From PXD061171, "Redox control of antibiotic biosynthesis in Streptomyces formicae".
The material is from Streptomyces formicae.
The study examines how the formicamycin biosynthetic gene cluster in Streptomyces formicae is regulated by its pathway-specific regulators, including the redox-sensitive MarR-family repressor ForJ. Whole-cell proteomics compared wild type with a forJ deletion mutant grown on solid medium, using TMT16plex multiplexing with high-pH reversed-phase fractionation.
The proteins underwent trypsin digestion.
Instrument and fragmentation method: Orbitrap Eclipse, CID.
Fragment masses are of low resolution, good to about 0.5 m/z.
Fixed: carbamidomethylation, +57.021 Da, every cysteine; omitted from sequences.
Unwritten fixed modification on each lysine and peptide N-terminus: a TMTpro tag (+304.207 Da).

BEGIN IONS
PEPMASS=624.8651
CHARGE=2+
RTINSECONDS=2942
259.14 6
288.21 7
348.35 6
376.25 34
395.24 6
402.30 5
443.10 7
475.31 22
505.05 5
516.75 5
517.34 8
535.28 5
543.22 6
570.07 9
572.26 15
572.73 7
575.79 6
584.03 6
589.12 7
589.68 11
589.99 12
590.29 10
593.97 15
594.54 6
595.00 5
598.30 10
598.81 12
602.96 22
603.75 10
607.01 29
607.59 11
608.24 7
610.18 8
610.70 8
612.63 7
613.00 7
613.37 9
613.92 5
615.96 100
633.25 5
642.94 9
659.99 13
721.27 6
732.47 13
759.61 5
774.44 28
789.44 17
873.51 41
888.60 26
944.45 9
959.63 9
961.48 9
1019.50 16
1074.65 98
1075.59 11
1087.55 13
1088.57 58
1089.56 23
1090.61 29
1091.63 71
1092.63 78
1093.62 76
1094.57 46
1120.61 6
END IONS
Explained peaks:
517.34  y5
259.14  y5^2
774.44  y8 +GTV
873.51  y9 +V
376.25  b1 +A
475.31  b2 +V
732.47  b5 +GTV
789.44  b6 +G
888.60  b7 +V
959.63  b8 +A
1074.65  b9 +D
598.30  y6-18
348.35  a1
615.96  parent-18^2
1075.59  b9 M+1
Putative peptide: AVGTVGVADR (prob. 99%)
Molecular formula: C47[13C]7H94N14[15N]2O17
Share of listed intensity explained: 36%
Cleavages seen: 7 of 9
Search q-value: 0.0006
Neutral mass: 1247.716 Da